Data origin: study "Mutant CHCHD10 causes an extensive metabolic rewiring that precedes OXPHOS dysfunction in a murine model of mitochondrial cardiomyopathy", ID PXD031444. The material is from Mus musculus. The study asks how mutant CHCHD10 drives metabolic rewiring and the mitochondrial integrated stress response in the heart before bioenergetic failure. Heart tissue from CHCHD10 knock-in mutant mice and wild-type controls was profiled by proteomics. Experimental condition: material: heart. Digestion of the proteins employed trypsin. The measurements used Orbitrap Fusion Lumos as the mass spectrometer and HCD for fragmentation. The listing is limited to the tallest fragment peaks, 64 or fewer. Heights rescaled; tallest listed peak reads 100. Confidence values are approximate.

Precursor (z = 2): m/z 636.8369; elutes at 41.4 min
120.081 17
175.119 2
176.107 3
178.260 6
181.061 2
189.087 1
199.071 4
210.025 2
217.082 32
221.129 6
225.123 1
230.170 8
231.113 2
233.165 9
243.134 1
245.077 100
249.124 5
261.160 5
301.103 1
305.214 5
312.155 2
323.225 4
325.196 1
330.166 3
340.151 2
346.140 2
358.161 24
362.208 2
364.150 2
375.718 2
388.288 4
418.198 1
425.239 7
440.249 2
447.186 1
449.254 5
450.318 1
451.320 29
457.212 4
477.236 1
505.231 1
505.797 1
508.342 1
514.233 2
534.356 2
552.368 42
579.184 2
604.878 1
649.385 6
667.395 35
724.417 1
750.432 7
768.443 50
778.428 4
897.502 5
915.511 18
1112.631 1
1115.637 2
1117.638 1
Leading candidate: DELFTDTK[+304.2071]
Chance of being right: 99%
Lower-ranked matches: none close
Elemental formula: C50[13C]7H90N10[15N]2O20
Calculated monoisotopic mass: 1271.6570 Da
Precursor mass error: +1.8 ppm
Matched intensity: 86%
Backbone bonds with an ion: 6 of 7
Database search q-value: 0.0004
From protein: Carnitine O-palmitoyltransferase 2, mitochondrial (Cpt2, P52825)
Location: 232-239
Residues the ladder does not order: D1-E2
Fragment assignments: y1+ 451.32; y2+ 552.37; y3+ 667.40; y4+ 768.44; y5+ 915.51; b2+ 245.08; b3+ 358.16; b4+ 505.23; y2-H2O+ 534.36; y3-H2O+ 649.39; y4-H2O+ 750.43; y4-H2O++ 375.72; y5-H2O+ 897.50; y5-H2O++ 449.25; y6-H2O++ 505.80; b3-H2O+ 340.15; a2+ 217.08; a3+ 330.17; a4+ 477.24; int(FT-CO) 221.13; int(EL-H2O) 225.12; int(FT-H2O) 231.11; int(LF-CO) 233.17; int(EL) 243.13; int(FT) 249.12; int(LF) 261.16; int(FTD-H2O) 346.14; int(LFT) 362.21; int(FTD) 364.15; Imm-F 120.08; tag ion 305.21